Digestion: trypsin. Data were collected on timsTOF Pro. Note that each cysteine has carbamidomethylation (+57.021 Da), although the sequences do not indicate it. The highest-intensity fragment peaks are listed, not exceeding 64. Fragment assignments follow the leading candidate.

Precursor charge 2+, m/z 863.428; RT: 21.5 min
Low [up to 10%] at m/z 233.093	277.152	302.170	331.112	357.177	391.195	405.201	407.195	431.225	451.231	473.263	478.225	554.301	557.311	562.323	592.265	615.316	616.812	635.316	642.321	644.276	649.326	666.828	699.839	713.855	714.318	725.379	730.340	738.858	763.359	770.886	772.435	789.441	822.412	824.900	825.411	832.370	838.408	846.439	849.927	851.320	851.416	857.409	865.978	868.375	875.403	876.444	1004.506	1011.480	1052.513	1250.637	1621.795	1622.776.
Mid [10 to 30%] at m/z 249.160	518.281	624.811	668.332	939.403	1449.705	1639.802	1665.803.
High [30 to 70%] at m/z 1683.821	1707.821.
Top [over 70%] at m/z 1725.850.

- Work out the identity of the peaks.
  a2 at 249.160, b2 at 277.152, b3 at 391.195, y3 at 405.201, b4 at 478.225, y4 at 518.281, y10(2+) at 624.811, y5 at 649.326, y11(2+) at 668.332, y6 at 763.359, y7 at 876.444, y8 at 1004.506, y12 at 1449.705, parent at 1725.850

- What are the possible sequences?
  {"IYNSPFQLNMLEEK": 0.99}

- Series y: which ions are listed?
  y3, y4, y5, y6, y7, y8, y10, y11 and y12.

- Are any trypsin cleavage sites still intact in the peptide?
  Zero.